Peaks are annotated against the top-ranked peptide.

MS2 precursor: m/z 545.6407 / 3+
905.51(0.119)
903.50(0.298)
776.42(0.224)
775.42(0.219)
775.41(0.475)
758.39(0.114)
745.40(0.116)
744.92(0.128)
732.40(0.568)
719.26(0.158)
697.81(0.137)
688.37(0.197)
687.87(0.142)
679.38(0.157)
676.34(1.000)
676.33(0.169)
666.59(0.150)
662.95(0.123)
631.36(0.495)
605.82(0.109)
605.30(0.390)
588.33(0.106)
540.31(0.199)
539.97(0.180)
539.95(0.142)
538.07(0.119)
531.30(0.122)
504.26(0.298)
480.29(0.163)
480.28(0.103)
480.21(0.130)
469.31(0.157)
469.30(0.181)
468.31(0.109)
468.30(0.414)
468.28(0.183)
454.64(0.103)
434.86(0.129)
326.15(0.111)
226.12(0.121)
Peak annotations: 504.26 [y(4)]; 605.30 [y(5)]; 676.34 [y(6)]; 775.41 [y(7)]; 903.50 [y(8)]; 468.30 [b(4)]; 631.36 [b(5)]; 732.40 [b(6)]; 480.28 [b(8)²⁺]; 687.87 [b(12)²⁺]; 758.39 [y(7)-NH3]; 539.97 [p-NH3³⁺]; 540.31 [p-NH3³⁺ isotope]; 688.37 [b(12)²⁺ isotope]
Plausible peptides: {"RTPLYTKVATWGNK": 0.99}
Modifications: none
Chemical formula: C75H119N21O20
Theoretical neutral mass: 1633.8940 Da
Precursor error: +3.8 ppm
Share of listed intensity explained: 57%

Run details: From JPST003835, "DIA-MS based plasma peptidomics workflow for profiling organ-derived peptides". The sample derives from Mus musculus. Enzyme field: none; sample not digested. The instrument in this experiment was timsTOF HT.